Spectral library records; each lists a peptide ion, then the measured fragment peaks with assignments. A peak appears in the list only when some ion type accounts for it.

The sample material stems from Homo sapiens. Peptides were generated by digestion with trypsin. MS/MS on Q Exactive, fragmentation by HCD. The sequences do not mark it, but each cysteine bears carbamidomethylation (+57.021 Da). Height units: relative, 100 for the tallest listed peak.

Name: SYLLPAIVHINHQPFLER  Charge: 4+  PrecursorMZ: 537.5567
175.122 11 y1
223.110 100 a2
251.105 38 b2
282.185 13 int(LPA)
364.190 14 b3
557.652 20 y14+++
645.842 24 y10++
661.373 50 y5
695.385 17 y11++
751.921 13 y12++
787.440 16 y13++
789.432 8 y6
835.971 30 y14++
926.506 7 y7
1040.530 13 y8
Estimated confidence: 99%

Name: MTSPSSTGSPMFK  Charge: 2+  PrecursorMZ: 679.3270
104.054 46 immonium M
120.082 49 immonium F
129.103 100 y1-H2O
130.088 25 y1-NH3
147.115 66 y1
205.104 32 a2
215.086 43 b2-H2O
233.096 30 b2
302.123 31 b3-H2O
519.758 61 y10++
522.281 43 y4
554.267 26 y11-H2O++
563.270 20 y11++
666.334 30 y6
854.416 42 y8
941.449 61 y9
1038.503 75 y10
1125.524 34 y11
Estimated confidence: 90%

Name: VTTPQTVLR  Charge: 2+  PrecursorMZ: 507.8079
72.082 80 immonium V
74.061 21 immonium T
84.045 21 immonium Q-NH3
86.098 100 immonium L/I
101.072 17 immonium Q
173.130 32 a2
175.121 30 y1
183.116 38 b2-H2O
201.127 22 b2
284.165 22 b3-H2O
357.224 68 y6++
398.744 34 y7-H2O++
488.326 26 y4
616.388 18 y5
713.441 82 y6
814.489 30 y7
Estimated confidence: 99%